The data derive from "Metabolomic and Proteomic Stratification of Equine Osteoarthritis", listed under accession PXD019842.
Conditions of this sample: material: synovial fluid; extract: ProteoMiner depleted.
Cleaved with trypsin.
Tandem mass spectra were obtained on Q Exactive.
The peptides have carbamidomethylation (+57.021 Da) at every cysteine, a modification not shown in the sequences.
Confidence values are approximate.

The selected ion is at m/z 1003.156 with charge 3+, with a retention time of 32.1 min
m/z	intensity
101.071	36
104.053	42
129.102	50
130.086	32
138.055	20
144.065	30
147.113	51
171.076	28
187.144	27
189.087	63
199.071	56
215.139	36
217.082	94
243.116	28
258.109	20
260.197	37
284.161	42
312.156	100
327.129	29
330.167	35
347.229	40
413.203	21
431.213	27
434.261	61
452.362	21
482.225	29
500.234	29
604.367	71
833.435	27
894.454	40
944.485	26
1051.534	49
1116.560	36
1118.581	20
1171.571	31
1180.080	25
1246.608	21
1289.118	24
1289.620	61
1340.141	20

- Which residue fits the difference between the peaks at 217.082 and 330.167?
  It works out to 113.085, which fits leucine or isoleucine (L/I) (residue mass 113.084).

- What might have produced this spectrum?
  DTLTSMQESQVAQQARDWVNDGLSSLK
P(correct): 99%

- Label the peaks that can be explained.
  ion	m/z
b3-18	312.156
b2	217.082
y6	604.367
a2	189.087
y4	434.261
y23^2+i	1289.620
b2-18	199.071
y1	147.113
y1-18	129.102
y19^2	1051.534
immonium M	104.053
y3	347.229
y16^2	894.454
y2	260.197
immonium Q	101.071
int(TL)	215.139
b3	330.167
y1-17	130.086
y21-17^2	1171.571
b5-18	500.234
b4	431.213
y8	833.435
int(TL-28)	187.144
y21^2	1180.080
y23^2	1289.118
b4-18	413.203
y10	1118.581
int(QE)	258.109